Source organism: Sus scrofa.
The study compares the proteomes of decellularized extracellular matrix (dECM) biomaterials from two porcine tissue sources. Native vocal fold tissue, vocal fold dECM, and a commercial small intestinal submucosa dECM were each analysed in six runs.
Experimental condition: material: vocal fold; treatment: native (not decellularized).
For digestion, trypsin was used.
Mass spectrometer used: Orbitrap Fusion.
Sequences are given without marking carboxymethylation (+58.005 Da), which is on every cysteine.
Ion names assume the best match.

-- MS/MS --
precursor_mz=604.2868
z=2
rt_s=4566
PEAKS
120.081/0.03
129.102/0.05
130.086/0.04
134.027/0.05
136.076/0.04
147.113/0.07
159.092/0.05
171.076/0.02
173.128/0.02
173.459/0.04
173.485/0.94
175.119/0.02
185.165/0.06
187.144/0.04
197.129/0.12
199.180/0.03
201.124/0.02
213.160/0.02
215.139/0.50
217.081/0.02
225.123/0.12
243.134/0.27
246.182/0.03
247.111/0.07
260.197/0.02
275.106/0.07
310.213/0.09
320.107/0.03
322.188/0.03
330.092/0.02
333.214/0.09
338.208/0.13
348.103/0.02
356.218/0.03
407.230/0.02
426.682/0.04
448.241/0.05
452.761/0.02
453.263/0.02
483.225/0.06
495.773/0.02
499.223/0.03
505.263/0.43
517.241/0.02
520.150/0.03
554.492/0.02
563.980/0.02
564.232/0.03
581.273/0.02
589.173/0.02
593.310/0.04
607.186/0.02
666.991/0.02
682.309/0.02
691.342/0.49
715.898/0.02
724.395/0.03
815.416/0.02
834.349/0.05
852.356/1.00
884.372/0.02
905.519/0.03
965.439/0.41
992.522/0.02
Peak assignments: 147.113 = y1 +K | 246.182 = y2 +V | 333.214 = y3 +S | 448.241 = y4 +D | 505.263 = y5 +G | 691.342 = y6 +W | 852.356 = y7 +C | 426.682 = y7 2+ | 965.439 = y8 +I | 483.225 = y8 2+ | 243.134 = b2 +EL | 356.218 = b3 +I | 129.102 = y1-H2O | 130.086 = y1-NH3 | 834.349 = y7-H2O | 225.123 = b2-H2O | 338.208 = b3-H2O | 499.223 = b4-H2O | 215.139 = a2 | 247.111 = int IC-CO | 275.106 = int IC | 320.107 = int CW-CO | 348.103 = int CW | 520.150 = int CWGD | 159.092 = Imm-W
Best match: ELICWGDSVK
Match confidence: firm
Modified residues: only the fixed ones
Calculated mass: 1206.5591 Da
Mass error: -0.0 ppm
Matched intensity: 67%
Order taken from the database: E1-L2